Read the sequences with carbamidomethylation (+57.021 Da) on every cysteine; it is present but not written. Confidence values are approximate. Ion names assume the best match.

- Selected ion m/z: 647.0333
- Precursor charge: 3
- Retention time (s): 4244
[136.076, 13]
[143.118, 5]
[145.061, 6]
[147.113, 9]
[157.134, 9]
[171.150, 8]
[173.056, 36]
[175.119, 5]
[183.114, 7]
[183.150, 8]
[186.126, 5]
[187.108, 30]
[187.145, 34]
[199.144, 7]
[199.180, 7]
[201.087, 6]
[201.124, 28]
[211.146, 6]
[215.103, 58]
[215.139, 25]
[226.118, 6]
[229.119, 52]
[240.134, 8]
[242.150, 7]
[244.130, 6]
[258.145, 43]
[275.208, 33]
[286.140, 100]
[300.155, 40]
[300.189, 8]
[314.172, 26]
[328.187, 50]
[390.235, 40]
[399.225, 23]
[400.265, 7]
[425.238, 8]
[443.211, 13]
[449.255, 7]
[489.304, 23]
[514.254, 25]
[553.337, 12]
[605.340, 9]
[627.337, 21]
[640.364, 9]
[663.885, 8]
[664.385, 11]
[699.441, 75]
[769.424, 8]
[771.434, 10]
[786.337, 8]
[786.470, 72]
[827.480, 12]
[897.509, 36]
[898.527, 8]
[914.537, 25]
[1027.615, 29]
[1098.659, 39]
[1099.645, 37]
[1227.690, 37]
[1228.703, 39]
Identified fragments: y(1)+ (147.113) | y(2)+ (275.208) | y(3)+ (390.235) | y(4)+ (489.304) | y(6)+ (699.441) | y(7)+ (786.470) | y(8)+ (914.537) | y(9)+ (1027.615) | y(10)+ (1098.659) | y(11)+ (1227.690) | y(12)++ (663.885) | y(15)++ (827.480) | b(2)+ (173.056) | b(3)+ (286.140) | b(4)+ (399.225) | b(5)+ (514.254) | y(3)-NH3++ (187.108) | y(8)-NH3+ (897.509) | y(8)-NH3++ (449.255) | y(11)-H2O++ (605.340) | a(2)+ (145.061) | a(3)+ (258.145) | internal VV-CO (171.150) | internal PL-CO (183.150) | internal VV (199.144) | internal EA (201.087) | internal LD-CO (201.124) | internal PL (211.146) | internal DV (215.103) | internal LD (229.119) | internal LQ (242.150) | internal DK (244.130) | internal VEA (300.155) | internal DVV (314.172) | internal LDV (328.187) | internal PLVD (425.238) | internal DVVE (443.211) | internal PLVDK (553.337) | y(12)++ iso1 (664.385) | y(11)+ iso1 (1228.703)
Interpretation: DGLLDVVEALQSPLVDKK, 0.99
Chemical formula: C86H147N21O29; Calculated mass: 1938.0674 Da; Explained intensity: 82%; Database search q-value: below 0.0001; Precursor neutral mass: 1938.078 Da

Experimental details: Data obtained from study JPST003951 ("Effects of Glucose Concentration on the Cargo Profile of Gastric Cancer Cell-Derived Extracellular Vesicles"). The sample comes from Mus musculus. Sample conditions: strain: GAN-KP gastric cancer cells; material: extracellular vesicles from conditioned medium. The proteins were cleaved with trypsin. Mass spectrometer used: Q Exactive.